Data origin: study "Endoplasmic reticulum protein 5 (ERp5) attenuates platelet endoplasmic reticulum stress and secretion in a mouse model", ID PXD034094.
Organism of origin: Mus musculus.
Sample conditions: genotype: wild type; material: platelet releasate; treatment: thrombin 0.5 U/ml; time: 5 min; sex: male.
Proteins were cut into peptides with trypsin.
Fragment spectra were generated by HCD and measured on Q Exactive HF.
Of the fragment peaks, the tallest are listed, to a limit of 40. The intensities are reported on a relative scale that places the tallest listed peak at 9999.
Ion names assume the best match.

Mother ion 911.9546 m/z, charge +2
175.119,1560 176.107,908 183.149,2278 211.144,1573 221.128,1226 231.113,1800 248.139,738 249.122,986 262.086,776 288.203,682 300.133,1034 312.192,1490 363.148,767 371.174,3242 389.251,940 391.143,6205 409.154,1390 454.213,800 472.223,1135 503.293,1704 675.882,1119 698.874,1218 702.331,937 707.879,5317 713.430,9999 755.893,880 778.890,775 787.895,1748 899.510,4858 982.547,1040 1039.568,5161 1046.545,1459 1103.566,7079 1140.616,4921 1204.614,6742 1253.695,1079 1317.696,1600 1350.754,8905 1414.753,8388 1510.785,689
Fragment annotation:
175.119 → y1
288.203 → y2
389.251 → y3
503.293 → y4
713.430 → y6
899.510 → y7
1046.545 → y8
1103.566 → y9
1204.614 → y10
1317.696 → y11
1414.753 → y12
707.879 → y12^2+
787.895 → y13^2+
249.122 → b2
409.154 → b3
982.547 → y8-CH4SO
1039.568 → y9-CH4SO
1140.616 → y10-CH4SO
1253.695 → y11-CH4SO
1350.754 → y12-CH4SO
675.882 → y12-CH4SO^2+
698.874 → y12-H2O^2+
1510.785 → y13-CH4SO
755.893 → y13-CH4SO^2+
778.890 → y13-H2O^2+
231.113 → b2-H2O
391.143 → b3-H2O
702.331 → b6-H2O
221.128 → a2
183.149 → int(PL-CO)
211.144 → int(PL)
262.086 → int(TC(cam))
312.192 → int(PLT)
371.174 → int(C(cam)PL)
472.223 → int(TC(cam)PL)
ID: FTC(cam)PLTGM(ox)WPINTLR [99%]
Mods: carbamidomethylation on C3 and oxidation on M8
Chemical formula: C82H127N21O22S2
Monoisotopic mass: 1821.8906 Da
Matched intensity: 96%
Cleavages seen: 12 of 14
Neutral mass: 1821.895 Da
Order taken from the database: F1-T2, P10-I11